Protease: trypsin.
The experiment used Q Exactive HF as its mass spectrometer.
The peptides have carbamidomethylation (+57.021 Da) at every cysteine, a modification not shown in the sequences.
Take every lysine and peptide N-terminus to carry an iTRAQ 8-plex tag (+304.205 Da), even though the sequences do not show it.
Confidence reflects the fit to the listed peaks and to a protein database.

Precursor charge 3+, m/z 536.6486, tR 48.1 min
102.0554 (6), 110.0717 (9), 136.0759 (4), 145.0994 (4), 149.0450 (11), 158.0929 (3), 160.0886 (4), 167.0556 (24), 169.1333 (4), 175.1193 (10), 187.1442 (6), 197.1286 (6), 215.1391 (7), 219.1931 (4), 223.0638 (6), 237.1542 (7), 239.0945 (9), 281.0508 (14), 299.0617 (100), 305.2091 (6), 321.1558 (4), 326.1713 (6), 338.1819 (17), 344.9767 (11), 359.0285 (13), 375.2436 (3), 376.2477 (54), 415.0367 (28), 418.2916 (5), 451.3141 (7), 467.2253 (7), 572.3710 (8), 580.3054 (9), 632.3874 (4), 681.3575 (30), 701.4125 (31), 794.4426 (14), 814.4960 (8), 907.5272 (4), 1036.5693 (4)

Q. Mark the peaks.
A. y1+ at 175.12 | y2+ at 338.18 | y3+ at 467.23 | y4+ at 580.31 | y5+ at 681.36 | y6+ at 794.44 | y7+ at 907.53 | y8+ at 1036.57 | b1+ at 376.25 | b3+ at 572.37 | b4+ at 701.41 | b5+ at 814.50 | y1-NH3+ at 158.09 | y2-NH3+ at 321.16 | int PV-CO at 169.13 | int IT-CO at 187.14 | int PV at 197.13 | int IT at 215.14 | int PVE at 326.17 | E immonium at 102.06 | Y immonium at 136.08

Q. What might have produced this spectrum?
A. APVEIITIEYR
P(correct): 0.99

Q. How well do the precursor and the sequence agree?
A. The computed m/z is 536.6485; the error is therefore +0.2 ppm.

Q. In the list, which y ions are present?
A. y1, y2, y3, y4, y5, y6, y7 and y8.